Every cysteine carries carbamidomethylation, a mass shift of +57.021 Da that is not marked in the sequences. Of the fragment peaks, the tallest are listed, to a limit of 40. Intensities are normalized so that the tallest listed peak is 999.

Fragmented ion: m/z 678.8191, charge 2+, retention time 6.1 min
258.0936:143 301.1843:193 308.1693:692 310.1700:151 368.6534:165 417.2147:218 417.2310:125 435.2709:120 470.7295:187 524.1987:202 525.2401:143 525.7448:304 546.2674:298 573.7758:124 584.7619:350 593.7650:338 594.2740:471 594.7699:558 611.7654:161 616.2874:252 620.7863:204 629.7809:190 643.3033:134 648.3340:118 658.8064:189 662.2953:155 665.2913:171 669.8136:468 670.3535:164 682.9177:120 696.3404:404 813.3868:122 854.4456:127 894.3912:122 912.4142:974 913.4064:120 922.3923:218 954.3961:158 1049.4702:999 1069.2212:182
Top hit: VAHHTDCTFIR
Conf.: 99%
Modifications: only the fixed ones
Chemical formula: C58H89N19O17S
Theoretical neutral mass: 1355.6405 Da
Mass error: -12.4 ppm
Explained intensity: 51%
Observed mass: 1355.624 Da
Termini: one end was not made by the enzyme
Assignments: b3 308.1693 | y3 435.2709 | y8++ 525.2401 | b5 546.2674 | y9-H2O++ 584.7619 | y9++ 593.7650 | y10-NH3++ 620.7863 | precursor-H2O++ 669.8136 | y5 696.3404 | y7-H2O 894.3912 | y7 912.4142 | b8 922.3923 | y8 1049.4702

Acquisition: Conditions of this sample: organism: Macaca fascicularis; material: sperm. Proteolytic enzyme: trypsin. The data come from timsTOF Pro.